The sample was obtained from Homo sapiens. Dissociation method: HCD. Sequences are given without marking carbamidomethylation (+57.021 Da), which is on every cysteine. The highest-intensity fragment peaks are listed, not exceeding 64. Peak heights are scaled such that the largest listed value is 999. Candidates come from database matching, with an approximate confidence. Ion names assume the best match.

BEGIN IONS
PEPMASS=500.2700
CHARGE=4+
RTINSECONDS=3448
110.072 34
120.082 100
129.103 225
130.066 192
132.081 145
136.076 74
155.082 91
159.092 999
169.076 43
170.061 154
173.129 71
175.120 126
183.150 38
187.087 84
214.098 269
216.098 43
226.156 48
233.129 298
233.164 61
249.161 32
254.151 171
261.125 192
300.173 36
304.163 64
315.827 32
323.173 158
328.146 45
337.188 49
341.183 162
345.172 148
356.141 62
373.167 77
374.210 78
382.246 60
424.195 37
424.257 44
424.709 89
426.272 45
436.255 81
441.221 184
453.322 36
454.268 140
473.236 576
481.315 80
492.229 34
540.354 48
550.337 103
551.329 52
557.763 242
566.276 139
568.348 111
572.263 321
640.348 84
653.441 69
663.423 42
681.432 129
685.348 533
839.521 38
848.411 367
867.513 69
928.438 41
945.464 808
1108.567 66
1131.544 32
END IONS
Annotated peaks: 159.09 [imm W] | 945.46 [y7] | 473.24 [y7 2+] | 685.35 [y5] | 848.41 [y6] | 572.26 [y4] | 233.13 [internal PY-CO] | 557.76 [y8-NH3 2+] | 261.13 [internal PY] | 441.22 [y3] | 254.15 [internal VPG] | 341.18 [internal PGVS] | 345.17 [internal WW-CO] | 454.27 [internal PGVSL] | 566.28 [y8 2+] | 681.43 [b7] | 175.12 [y1] | 568.35 [b6] | 550.34 [b6-H2O] | 155.08 [internal PG] | 424.71 [y6 2+] | 640.35 [internal PGVSLW] | 481.32 [b5] | 374.21 [internal PYL] | 373.17 [internal WW] | 136.08 [imm Y] | 653.44 [a7] | 867.51 [b8] | 304.16 [y2] | 382.25 [b4] | 540.35 [a6] | 663.42 [b7-H2O] | 928.44 [y7-NH3] | 839.52 [a8] | 424.20 [y3-NH3] | 453.32 [a5] | 300.17 [internal LW] | 110.07 [imm H] | 315.83 [y7 3+] | 1131.54 [y8]
Possible sequences:
1. KVPGVSLWWPYLMHER	0.99
Formula: C96H140N24O21S
Calculated mass: 1997.0346 Da
Precursor mass error: +8.2 ppm
Explained intensity: 76%
Source protein: Beta-glucuronidase (GUSB, P08236)
Residues: 281-296
Neutral mass: 1997.051 Da
Residues whose order the peaks leave open: K1-G4